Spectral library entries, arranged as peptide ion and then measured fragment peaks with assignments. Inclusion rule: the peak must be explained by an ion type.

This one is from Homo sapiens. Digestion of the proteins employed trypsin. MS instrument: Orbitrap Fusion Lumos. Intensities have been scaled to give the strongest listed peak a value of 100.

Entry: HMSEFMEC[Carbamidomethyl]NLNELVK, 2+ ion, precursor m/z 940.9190
241.112 [28] = a2; 244.092 [11] = int(NE); 246.181 [22] = y2; 269.106 [100] = b2; 356.138 [12] = b3
359.266 [12] = y3; 485.182 [19] = b4; 602.351 [20] = y5; 631.242 [11] = b10-H2O++; 632.251 [20] = b5
640.250 [13] = b10++; 761.794 [21] = b12++; 763.293 [19] = b6; 892.339 [24] = b7; 989.511 [15] = y8
1052.375 [11] = b8; 1118.558 [19] = y9; 1166.410 [26] = b9; 1249.601 [18] = y10; 1279.503 [22] = b10
1396.676 [15] = y11; 1522.589 [26] = b12; 1612.743 [48] = y13; 1635.687 [11] = b13; 1743.797 [15] = y14
Confidence: 99%